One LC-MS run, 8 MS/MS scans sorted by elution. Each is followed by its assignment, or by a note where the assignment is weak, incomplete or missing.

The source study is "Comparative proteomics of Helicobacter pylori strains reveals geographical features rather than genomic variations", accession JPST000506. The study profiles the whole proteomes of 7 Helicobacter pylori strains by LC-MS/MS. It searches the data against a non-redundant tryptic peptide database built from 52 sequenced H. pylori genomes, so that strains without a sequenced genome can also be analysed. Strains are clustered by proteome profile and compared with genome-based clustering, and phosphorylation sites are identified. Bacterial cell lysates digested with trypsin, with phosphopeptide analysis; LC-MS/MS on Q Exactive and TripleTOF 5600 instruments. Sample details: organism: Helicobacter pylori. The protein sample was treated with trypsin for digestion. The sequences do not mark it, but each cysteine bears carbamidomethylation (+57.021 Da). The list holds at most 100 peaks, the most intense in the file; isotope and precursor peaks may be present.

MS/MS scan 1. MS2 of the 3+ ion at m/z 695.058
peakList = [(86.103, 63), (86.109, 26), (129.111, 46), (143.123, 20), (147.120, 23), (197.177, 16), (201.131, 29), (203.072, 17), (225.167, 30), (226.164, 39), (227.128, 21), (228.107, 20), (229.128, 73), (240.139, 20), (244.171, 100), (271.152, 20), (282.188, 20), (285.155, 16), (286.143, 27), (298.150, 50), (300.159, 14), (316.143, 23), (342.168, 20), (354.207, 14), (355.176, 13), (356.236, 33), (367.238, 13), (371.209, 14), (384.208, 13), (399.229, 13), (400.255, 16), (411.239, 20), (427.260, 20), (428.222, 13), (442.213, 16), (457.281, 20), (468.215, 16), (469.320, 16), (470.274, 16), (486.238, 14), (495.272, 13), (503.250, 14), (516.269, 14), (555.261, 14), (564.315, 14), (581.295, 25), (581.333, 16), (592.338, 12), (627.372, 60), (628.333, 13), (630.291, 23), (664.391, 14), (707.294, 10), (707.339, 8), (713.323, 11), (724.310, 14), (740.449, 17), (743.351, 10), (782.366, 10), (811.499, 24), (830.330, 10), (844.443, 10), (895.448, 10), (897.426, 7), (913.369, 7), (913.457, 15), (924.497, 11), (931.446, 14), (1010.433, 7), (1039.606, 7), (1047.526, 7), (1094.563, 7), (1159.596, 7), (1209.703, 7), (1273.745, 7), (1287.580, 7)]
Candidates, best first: {"IDSISTGSLGLDLALGIGGVPK": "90%"}
Interpreted peaks: y4 = 400.255 | y5 = 457.281 | y7 = 627.372 | y8 = 740.449 | y9 = 811.499 | y11 = 1039.606 | y13 = 1209.703 | b3 = 316.143 | b5 = 516.269 | b12 = 1159.596 | b8-H2O = 743.351 | b10-H2O = 913.457

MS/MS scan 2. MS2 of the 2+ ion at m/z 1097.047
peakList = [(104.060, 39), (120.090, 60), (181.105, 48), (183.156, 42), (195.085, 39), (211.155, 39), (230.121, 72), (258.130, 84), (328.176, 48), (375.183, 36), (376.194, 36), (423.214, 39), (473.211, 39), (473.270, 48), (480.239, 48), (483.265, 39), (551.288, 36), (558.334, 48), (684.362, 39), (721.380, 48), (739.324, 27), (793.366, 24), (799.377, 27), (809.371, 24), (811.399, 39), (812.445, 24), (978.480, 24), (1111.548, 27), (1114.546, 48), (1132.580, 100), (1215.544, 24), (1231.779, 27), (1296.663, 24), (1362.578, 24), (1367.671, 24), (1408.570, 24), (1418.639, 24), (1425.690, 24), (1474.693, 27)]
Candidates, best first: {"TQM[Oxidation]PFLDLVPSNLGLAGFEK": "60%"}
Interpreted peaks: y4 = 480.239 | y5 = 551.288 | y7 = 721.380 | y11 = 1132.580

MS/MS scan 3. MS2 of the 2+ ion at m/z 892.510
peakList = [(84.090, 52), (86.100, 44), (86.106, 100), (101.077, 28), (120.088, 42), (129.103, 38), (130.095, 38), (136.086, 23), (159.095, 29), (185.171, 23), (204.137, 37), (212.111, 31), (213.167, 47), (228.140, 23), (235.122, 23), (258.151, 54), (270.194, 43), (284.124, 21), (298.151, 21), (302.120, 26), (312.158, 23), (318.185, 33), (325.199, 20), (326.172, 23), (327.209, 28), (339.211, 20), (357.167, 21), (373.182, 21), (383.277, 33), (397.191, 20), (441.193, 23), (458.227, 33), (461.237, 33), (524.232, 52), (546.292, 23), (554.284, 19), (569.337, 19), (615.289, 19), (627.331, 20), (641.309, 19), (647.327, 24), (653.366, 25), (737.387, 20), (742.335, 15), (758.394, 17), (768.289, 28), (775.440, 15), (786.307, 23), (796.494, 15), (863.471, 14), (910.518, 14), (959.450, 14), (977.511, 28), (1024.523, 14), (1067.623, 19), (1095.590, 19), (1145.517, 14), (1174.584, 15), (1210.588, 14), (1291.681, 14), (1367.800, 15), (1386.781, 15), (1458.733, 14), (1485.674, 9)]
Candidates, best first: {"KVGILVWDLITEVNGK": "90%"}
Interpreted peaks: y2 = 204.137 | y3 = 318.185 | y5 = 546.292 | y6 = 647.327 | y12 = 1386.781 | b7 = 796.494 | b12 = 1367.800 | y1-H2O = 129.103 | immonium L/I = 86.100 | immonium W = 159.095

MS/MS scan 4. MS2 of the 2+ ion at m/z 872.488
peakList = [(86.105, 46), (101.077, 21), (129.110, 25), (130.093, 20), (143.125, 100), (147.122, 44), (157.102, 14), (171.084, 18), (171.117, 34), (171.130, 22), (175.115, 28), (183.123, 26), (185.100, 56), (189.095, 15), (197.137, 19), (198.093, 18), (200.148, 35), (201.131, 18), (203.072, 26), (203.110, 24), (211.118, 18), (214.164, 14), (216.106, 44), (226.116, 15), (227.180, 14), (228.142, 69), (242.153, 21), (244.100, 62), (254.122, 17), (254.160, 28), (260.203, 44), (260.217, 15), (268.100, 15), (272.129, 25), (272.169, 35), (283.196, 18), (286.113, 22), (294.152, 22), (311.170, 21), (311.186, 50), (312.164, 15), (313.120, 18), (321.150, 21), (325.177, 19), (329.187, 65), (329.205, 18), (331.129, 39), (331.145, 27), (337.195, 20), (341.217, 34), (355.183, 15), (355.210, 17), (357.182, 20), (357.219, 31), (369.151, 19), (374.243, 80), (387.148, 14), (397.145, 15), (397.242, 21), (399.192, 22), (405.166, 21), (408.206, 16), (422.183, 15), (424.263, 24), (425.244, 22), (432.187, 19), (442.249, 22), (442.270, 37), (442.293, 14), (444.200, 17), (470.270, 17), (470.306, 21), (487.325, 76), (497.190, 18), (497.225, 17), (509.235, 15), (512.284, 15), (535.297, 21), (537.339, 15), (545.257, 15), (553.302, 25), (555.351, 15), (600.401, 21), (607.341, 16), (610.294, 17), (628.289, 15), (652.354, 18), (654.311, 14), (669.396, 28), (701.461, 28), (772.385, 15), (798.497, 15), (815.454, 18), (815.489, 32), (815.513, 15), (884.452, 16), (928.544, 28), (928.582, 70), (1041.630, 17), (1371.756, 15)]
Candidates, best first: {"AVTTSDQILNTLLNLK": "90%"}
Interpreted peaks: y3 = 374.243 | y4 = 487.325 | y5 = 600.401 | y6 = 701.461 | y7 = 815.489 | y8 = 928.582 | y3-NH3 = 357.219 | y4-NH3 = 470.306

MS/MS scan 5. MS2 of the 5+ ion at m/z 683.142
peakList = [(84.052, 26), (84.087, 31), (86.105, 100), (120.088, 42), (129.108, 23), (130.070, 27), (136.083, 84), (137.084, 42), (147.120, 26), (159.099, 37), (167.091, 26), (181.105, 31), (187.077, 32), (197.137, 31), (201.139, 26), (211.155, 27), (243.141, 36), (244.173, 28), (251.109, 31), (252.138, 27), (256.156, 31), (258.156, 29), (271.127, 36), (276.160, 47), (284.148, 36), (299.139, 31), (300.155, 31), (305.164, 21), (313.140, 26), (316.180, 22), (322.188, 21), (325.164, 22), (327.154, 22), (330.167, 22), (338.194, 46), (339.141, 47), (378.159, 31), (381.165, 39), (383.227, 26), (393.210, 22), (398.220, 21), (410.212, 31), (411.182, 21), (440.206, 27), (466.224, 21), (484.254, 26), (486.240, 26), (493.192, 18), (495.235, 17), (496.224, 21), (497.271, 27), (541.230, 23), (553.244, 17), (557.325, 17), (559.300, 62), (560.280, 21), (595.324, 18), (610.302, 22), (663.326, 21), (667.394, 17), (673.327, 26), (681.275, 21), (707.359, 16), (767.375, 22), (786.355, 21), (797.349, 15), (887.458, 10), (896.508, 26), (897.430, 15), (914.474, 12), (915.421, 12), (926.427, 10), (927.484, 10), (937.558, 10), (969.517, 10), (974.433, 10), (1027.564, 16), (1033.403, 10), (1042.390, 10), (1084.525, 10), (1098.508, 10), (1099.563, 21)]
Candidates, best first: {"VDYYGTPTALNQVGSVMSLDATTLQINPWEK": "60%"}
Interpreted peaks: y2 = 276.160 | y5 = 673.327 | y7 = 914.474 | y8 = 1027.564 | y30^5 = 663.326 | b3 = 378.159 | b4 = 541.230 | y2-NH3++ = 130.070 | y7-NH3 = 897.430 | b6-H2O = 681.275

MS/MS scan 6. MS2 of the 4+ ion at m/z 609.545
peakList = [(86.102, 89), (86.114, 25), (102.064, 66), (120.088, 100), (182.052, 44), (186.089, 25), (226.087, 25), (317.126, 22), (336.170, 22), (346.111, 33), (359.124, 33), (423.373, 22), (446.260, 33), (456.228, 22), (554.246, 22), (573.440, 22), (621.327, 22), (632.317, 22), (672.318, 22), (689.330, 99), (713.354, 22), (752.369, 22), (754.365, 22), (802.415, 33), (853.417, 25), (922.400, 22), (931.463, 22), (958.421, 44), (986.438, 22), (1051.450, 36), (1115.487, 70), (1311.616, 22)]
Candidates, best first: {"DM[Oxidation]TIVHLCEIFEEINEDALK": "90%"}
Interpreted peaks: y4 = 446.260 | y6 = 689.330 | y7 = 802.415 | y8 = 931.463 | b8 = 986.438 | b9 = 1115.487 | y6-NH3 = 672.318 | y6-H2O++ = 336.170 | y14-NH3++ = 853.417 | b3-H2O = 346.111 | b15-NH3++ = 922.400

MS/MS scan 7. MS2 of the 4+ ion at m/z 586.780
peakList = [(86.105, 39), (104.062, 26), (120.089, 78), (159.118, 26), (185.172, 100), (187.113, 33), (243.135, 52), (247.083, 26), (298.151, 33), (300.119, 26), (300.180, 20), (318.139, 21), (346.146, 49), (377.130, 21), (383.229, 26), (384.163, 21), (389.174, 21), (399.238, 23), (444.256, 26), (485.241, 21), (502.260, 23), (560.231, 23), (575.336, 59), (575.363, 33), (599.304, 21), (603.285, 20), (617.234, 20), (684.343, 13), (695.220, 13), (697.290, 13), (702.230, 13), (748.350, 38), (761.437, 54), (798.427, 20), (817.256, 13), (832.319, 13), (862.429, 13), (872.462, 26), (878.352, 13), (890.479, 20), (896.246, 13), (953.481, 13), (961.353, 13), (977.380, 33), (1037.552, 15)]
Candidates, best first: {"VLADM[Oxidation]AMNDMQAFESVLESVK": "40%", "VLADMAM[Oxidation]NDMQAFESVLESVK": "40%", "VLADMAMNDM[Oxidation]QAFESVLESVK": "10%"}
Localization is not certain.
Interpreted peaks, taking the likeliest candidate: y5 = 575.336 | y7 = 761.437 | y8 = 890.479 | y9 = 1037.552 | y12++ = 684.343 | y8-H2O = 872.462

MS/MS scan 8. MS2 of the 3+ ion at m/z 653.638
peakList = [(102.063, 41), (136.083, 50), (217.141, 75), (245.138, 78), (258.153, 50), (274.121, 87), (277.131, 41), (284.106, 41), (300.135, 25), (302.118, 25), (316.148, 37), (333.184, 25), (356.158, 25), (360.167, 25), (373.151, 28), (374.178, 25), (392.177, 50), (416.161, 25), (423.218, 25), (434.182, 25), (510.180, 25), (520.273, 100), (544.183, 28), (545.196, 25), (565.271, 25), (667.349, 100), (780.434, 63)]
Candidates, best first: {"DWNEFEMGAVLFPFEK": "90%"}
Interpreted peaks: y3 = 423.218 | y4 = 520.273 | y5 = 667.349 | y6 = 780.434 | b2 = 302.118 | b3 = 416.161 | b4 = 545.196 | b2-H2O = 284.106 | a2 = 274.121